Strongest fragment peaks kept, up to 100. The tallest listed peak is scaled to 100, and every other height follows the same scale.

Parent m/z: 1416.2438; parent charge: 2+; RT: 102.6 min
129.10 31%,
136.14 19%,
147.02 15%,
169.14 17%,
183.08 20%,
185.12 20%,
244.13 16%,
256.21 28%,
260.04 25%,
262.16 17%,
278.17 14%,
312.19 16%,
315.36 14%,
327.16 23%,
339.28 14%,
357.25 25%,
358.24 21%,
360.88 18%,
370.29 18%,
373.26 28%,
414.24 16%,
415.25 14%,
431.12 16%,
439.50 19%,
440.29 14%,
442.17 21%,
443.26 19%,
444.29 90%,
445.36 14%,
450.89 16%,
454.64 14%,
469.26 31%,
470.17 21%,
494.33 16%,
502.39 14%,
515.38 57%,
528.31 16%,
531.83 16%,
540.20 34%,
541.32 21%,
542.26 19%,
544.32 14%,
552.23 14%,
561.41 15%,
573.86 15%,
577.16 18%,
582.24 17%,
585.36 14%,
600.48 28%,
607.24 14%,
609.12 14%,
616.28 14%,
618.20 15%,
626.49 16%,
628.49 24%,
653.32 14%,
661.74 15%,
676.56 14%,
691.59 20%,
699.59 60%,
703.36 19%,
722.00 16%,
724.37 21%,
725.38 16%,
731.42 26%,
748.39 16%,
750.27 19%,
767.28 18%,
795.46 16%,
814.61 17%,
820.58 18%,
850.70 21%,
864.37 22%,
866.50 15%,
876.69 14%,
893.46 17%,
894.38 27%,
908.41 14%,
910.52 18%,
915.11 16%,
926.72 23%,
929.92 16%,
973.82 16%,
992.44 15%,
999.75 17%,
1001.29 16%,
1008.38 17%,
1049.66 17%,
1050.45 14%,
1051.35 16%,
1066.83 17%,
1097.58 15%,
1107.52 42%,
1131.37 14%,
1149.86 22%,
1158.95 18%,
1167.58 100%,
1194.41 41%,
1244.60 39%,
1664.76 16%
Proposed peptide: DKLGFGIYNVHTGFDPANADALAALLK
ID confidence: 99%
Modifications: none | Chemical formula: C130H199N33O38 | Theoretical neutral mass: 2830.4654 Da | Mass error: +2.7 ppm | Intensity explained: 40% | Precursor neutral mass: 2830.473 Da | Residues the ladder does not order: D1-K2, T12-D15, P16-A17, N18-A19
Ions assigned:
| m/z | ion |
|---|---|
| 129.10 | y(1)-18 |
| 136.14 | Imm-Y |
| 147.02 | y(1) |
| 244.13 | b(2) |
| 260.04 | y(2) |
| 339.28 | b(3)-18 |
| 357.25 | b(3) |
| 373.26 | y(3) |
| 414.24 | b(4) |
| 444.29 | y(4) |
| 445.36 | y(4) 13C |
| 515.38 | y(5) |
| 544.32 | b(5)-17 |
| 561.41 | b(5) |
| 618.20 | b(6) |
| 628.49 | y(6) |
| 699.59 | y(7) |
| 703.36 | a(7) |
| 731.42 | b(7) |
| 814.61 | y(8) |
| 866.50 | a(8) |
| 894.38 | b(8) |
| 999.75 | y(10) |
| 1008.38 | b(9) |
| 1107.52 | b(10) |
| 1167.58 | y(12) |
| 1194.41 | b(23)^2 |
| 1244.60 | b(11) |
| 1664.76 | b(15) |

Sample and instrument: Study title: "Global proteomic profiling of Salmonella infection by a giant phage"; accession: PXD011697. The sample derives from Salmonella phage SPN3US. Cells pelleted, boiled in SDS buffer, separated on 12% SDS-PAGE, each lane cut into six slices, reduced (TCEP), alkylated (iodoacetamide), trypsin digested in gel; HPLC-ESI-MS/MS on Orbitrap Fusion Lumos. The protease used was trypsin. Data acquired on Orbitrap Fusion Lumos. MS2 resolution: low (0.5 m/z tolerance).